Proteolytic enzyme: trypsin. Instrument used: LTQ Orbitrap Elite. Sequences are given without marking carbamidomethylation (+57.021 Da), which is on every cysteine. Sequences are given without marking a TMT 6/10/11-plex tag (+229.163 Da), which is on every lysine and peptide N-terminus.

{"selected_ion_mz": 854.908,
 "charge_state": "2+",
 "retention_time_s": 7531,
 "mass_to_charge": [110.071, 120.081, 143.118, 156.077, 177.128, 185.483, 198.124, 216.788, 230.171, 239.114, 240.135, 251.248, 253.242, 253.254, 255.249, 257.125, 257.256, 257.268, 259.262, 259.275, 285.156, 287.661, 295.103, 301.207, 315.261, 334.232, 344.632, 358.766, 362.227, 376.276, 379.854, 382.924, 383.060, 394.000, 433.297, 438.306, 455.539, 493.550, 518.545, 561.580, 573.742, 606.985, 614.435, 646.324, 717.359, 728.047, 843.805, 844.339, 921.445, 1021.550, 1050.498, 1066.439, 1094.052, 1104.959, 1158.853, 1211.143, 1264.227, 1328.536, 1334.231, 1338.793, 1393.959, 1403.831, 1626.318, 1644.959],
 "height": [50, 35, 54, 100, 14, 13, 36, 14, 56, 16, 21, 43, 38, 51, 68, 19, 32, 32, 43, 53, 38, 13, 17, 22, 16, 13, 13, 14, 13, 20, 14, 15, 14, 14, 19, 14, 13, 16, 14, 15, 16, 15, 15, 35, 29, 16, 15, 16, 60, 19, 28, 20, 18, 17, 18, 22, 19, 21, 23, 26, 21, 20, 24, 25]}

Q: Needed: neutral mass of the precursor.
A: In daltons, 1707.801, from (m/z − 1.00728) × 2.

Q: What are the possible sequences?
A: AESEAFGELGMTTH
Estimated confidence: confident, 99%

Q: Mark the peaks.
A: 156.08 = y1, 257.13 = y2, 301.21 = b1, 646.32 = b4, 717.36 = b5, 921.45 = b7, 1050.50 = b8, 239.11 = y2-H2O, 110.07 = imm. H, 120.08 = imm. F, 230.17 = whole tag